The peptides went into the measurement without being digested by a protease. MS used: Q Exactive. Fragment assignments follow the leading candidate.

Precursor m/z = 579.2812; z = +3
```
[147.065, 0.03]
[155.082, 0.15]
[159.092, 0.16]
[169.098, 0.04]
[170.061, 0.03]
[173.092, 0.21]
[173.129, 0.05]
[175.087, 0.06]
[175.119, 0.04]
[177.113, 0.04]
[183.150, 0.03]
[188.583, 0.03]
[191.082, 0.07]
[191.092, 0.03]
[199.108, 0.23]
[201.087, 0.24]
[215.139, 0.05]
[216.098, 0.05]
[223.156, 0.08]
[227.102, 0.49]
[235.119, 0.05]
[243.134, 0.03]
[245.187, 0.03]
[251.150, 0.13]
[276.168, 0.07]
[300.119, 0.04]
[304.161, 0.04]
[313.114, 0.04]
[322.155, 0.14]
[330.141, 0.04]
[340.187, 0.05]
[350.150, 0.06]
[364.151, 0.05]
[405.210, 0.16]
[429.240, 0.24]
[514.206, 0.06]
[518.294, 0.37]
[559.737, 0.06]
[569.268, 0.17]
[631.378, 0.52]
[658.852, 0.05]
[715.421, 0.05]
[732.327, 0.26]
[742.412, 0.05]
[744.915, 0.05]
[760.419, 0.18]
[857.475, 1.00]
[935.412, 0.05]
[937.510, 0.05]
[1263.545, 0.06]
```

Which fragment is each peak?
276.168 y2 +RT | 405.210 y3 +E | 518.294 y4 +L | 631.378 y5 +I | 760.419 y6 +E | 857.475 y7 +P | 429.240 y7^2+ | 201.087 b2 +AE | 364.151 b3 +Y | 742.412 y6-18 | 173.092 a2 | 199.108 internal PE-28 | 215.139 internal EI-28 | 216.098 internal SQ | 227.102 internal PE | 243.134 internal EI | 322.155 internal YW-28 | 330.141 internal NSQ | 340.187 internal PEI | 350.150 internal YW | 159.092 immonium W

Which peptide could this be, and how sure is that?
AEYWNSQPEILERT
Match confidence: 0.99